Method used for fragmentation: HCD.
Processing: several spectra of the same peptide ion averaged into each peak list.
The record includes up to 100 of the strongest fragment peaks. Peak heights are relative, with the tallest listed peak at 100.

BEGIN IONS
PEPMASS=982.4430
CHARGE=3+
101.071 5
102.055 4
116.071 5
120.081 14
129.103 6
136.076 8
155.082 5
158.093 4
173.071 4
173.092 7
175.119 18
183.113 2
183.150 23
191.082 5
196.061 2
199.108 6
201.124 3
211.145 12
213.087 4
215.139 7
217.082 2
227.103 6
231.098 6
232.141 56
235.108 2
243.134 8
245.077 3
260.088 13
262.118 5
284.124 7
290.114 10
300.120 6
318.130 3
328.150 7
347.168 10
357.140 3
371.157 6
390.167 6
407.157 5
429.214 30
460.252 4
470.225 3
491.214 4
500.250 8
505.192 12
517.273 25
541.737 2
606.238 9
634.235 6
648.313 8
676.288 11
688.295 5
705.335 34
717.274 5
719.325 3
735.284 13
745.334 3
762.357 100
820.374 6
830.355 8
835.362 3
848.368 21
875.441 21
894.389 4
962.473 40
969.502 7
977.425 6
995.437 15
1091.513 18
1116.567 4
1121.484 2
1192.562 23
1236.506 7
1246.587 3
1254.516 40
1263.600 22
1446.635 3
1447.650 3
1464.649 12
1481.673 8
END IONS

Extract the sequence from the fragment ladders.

Precursor at m/z 982.4430 and 3+, hence neutral mass 2944.307 Da.

From a start of water plus a proton (19.018), the y ions read from the C-terminal end:
y1 175.119: +156.101 = R
y2 232.141: +57.022 = G
y3 347.168: +115.027 = D
y4 460.252: +113.084 = L/I
y5 517.273: +57.021 = G
y6 648.313: +131.040 = M
y7 705.335: +57.022 = G
y8 762.357: +57.022 = G
y9 875.441: +113.084 = L/I
y10 962.473: +87.032 = S
y11 1091.513: +129.040 = E
y12 1192.562: +101.049 = T
y13 1263.600: +71.038 = A
y ion 1481.673: +218.073 = maybe A + M(+15.99), or M + S; order not shown
What is left from the last y ion to MH+: 1463.64 = a stretch that the mass alone does not identify

Take a proton (1.007) as the start and read the b series from the N-terminus:
b2 199.108: +198.101 = maybe P + T; order not shown
b3 328.150: +129.042 = E
b4 491.214: +163.064 = Y
b5 606.238: +115.024 = D
b6 735.284: +129.046 = E
b7 848.368: +113.084 = L/I
b8 995.437: +147.069 = F
b ion 1254.516: +259.079 = a stretch that the mass alone does not identify
b ion 1464.649: +210.133 = maybe L/I + P; order not shown

Sequence with mass gaps: [198.101 Da]EYDELF[259.079 Da][210.133 Da][218.073 Da]ATESLGGMGLDGR. L is written for L/I.

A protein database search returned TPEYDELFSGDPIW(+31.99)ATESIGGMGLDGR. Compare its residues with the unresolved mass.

The gap of 198.101 is TP, calculated 198.100.
The gap of 259.079 is SGD, calculated 259.080.
The gap of 210.133 is PI, calculated 210.137.
The gap of 218.073 is W(+31.99), calculated 218.069.
Whole peptide: calculated 2944.307 Da, measured 2944.307.

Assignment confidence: near certain
Interpreted peaks:
ion	m/z
immonium E	102.055
immonium F	120.081
immonium Y	136.076
internal-AT-H2O	155.082
y1-NH3+	158.093
internal-AT	173.092
y1+	175.119
internal-SI-H2O	183.113
internal-PI-CO	183.150
b2+	199.108
internal-SI	201.124
internal-PI	211.145
internal-DP	213.087
internal-EL-CO	215.139
internal-ES	217.082
internal-PE	227.103
internal-TE	231.098
y2+	232.141
internal-FS	235.108
internal-EL	243.134
internal-DE	245.077
internal-SGD	260.088
internal-W(+31.99)A-CO	262.118
internal-W(+31.99)A	290.114
internal-TES-H2O	300.120
internal-TES	318.130
b3+	328.150
y3+	347.168
internal-SGDP	357.140
internal-PEY	390.167
internal-FSGD	407.157
internal-PIW(+31.99)	429.214
y4+	460.252
b4+	491.214
y5-NH3+	500.250
internal-PEYD	505.192
y5+	517.273
b5+	606.238
internal-PEYDE	634.235
y6+	648.313
y7+	705.335
b6-H2O+	717.274
b6+	735.284
y8-NH3+	745.334
y8+	762.357
a7+	820.374
b7-H2O+	830.355
b7+	848.368
y9+	875.441
y10+	962.473
b8-H2O+	977.425
b8+	995.437
y11+	1091.513
b10-H2O+	1121.484
y12+	1192.562
b11-H2O+	1236.506
b11+	1254.516
y13+	1263.600
b13-H2O+	1446.635
b13-H2O+ isotope	1447.650
b13+	1464.649
y14+	1481.673